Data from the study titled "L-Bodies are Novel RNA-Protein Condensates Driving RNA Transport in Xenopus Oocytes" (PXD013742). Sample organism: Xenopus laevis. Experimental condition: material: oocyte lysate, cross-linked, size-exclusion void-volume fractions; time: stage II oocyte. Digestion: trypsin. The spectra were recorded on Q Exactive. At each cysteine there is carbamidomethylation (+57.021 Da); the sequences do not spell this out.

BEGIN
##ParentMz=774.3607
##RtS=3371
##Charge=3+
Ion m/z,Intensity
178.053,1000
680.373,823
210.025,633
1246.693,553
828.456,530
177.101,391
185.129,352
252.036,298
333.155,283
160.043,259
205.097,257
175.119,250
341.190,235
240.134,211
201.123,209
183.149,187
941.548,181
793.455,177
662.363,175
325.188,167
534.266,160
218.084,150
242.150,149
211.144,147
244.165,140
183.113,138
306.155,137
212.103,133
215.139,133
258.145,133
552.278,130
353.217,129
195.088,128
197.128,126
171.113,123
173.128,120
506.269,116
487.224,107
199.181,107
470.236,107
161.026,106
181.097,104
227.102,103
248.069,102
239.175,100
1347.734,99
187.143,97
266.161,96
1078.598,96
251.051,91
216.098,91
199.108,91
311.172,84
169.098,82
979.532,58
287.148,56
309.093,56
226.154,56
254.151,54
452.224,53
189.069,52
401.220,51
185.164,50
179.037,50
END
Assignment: GFQLLCSSSCSDWLPLEGHK (0.90)
Modified residues: only the fixed ones | Theoretical neutral mass: 2320.0616 Da | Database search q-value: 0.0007 | From protein: Gem-associated protein 4 (gemin4.L, A0A1L8HG39) | Residues: 925-944 | Stretches of unproven order: G1-F2, L4-D12, P15-L16, G18-K20
Fragment annotation: 177.101 a2+, 205.097 b2+, 266.161 y2-H2O+, 333.155 b3+, 341.190 y3+, 452.224 y4-H2O+, 470.236 y4+, 534.266 int PLEGH, 662.363 y6-H2O+, 680.373 y6+, 793.455 y7+, 979.532 y8+
Probable co-eluting peptide: ALASVYGVTLTPAHLPNLELSR (3+, m/z 774.76): 175.119 y1+, 185.129 b2+, 828.456 y7+, 1078.598 y9+, 1246.693 y11+, 1347.734 y12+